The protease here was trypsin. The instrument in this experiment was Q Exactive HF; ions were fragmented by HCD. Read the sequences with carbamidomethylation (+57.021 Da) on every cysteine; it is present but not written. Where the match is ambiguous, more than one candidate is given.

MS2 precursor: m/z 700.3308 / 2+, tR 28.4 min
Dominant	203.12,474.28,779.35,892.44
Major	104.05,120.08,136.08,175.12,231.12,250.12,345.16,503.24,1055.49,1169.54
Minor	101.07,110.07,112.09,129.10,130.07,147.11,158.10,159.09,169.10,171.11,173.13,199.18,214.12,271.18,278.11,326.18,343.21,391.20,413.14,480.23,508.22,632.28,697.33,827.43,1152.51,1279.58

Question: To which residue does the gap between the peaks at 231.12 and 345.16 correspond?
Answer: The distance between the peaks is 114.04, which fits the residue mass of asparagine (N), 114.04.

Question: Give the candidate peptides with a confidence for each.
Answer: MVNYIFECPAR
Match confidence: 0.99
Alternative assignments: nothing close

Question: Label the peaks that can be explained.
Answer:
  104.05 imm M
  112.09 imm R-NH3
  120.08 imm F
  136.08 imm Y
  169.10 internal PA
  175.12 y1
  203.12 a2
  214.12 internal VN
  231.12 b2
  250.12 internal NY-CO
  278.11 internal NY
  326.18 y3-NH3
  343.21 y3
  345.16 b3
  391.20 internal NYI
  480.23 a4
  503.24 y4
  508.22 b4
  632.28 y5
  779.35 y6
  892.44 y7
  1055.49 y8
  1152.51 y9-NH3
  1169.54 y9

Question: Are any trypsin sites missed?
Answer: Missed sites: 0.

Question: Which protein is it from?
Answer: Alveolin domain containing intermediate filament IMC7 (BN1205_052950, B9PYT6), residues 129 to 139.

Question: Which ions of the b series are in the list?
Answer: b2, b3 and b4.